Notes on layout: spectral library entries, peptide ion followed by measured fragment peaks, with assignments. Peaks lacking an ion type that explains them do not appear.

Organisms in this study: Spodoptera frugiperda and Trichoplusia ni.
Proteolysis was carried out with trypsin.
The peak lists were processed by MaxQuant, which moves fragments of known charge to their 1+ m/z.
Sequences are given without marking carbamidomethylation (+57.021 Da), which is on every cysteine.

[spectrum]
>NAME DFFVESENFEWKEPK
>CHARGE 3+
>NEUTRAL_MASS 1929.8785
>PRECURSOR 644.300
m/z (Th),Abundance (%),annotation
120.081,48,imm(F)
129.102,4,y1-18
147.113,3,y1
159.092,2,imm(W)
189.087,3,ES-28 internal
199.072,3,ES-18 internal
201.124,7,VE-28 internal
217.081,4,ES internal
219.150,28,FV-28 internal
226.156,5,y2-18
229.119,7,VE internal
235.108,100,a2
244.166,37,y2
245.093,2,b2-18
247.145,12,FV internal
263.103,39,b2
315.182,3,WK internal
316.151,2,VES internal
331.125,2,SEN internal
355.198,13,y3-18
373.207,6,y3
376.189,3,FVE internal
391.161,4,ENF internal
410.171,14,b3
444.224,3,EWK internal
501.304,9,y4
573.266,4,EWKE internal
687.387,17,y5
798.413,2,y6-18
816.429,14,y6
963.494,15,y7
1060.516,4,y8-17
1077.538,24,y8
1189.562,3,y9-17
1206.577,12,y9
1276.584,4,y10-17
1293.613,55,y10
1404.642,31,y11-18
1422.657,63,y11
1521.724,34,y12
1668.791,30,y13
Confidence: 99%

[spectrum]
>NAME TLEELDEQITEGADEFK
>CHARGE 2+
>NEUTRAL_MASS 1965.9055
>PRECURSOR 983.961
m/z (Th),Abundance (%),annotation
120.081,46,imm(F)
147.113,14,y1
187.144,92,a2
215.139,67,b2
259.092,15,EE internal
473.221,21,b4
666.312,50,y6
795.366,22,y7
896.408,100,y8
1009.491,28,y9
1120.530,19,y10-17
1266.613,18,y11
1381.625,78,y12
Confidence: 99%